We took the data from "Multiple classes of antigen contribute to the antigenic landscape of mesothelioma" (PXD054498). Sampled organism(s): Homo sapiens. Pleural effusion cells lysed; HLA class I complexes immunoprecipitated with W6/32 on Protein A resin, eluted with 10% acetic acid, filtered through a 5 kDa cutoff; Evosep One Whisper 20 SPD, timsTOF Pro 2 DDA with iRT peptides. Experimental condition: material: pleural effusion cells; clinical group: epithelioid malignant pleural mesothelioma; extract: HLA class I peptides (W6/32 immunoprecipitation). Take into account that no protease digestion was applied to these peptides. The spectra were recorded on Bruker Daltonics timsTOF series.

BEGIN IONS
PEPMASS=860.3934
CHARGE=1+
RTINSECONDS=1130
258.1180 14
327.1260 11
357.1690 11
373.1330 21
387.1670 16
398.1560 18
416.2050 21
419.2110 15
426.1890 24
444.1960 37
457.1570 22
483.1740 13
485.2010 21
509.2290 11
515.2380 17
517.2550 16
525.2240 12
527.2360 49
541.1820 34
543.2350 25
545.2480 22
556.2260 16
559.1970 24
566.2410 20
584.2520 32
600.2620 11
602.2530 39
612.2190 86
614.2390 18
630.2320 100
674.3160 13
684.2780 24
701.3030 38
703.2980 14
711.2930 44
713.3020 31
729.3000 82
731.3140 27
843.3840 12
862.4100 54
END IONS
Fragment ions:
b4 373.1330
b6 +GE 559.1970
b7 +A 630.2320
b8 +V 729.3000
b6-H2O 541.1820
b7-H2O 612.2190
b8-H2O 711.2930
a8 701.3030
internal GEAV 357.1690
Match: GEGEGEAVL (85%) / DAADQEVI (10%)
The fragments do not clearly separate these candidates.
PTMs: none
Monoisotopic mass: 859.3923 Da
Precursor error: -7.2 ppm
Explained intensity: 40%
Species: Homo sapiens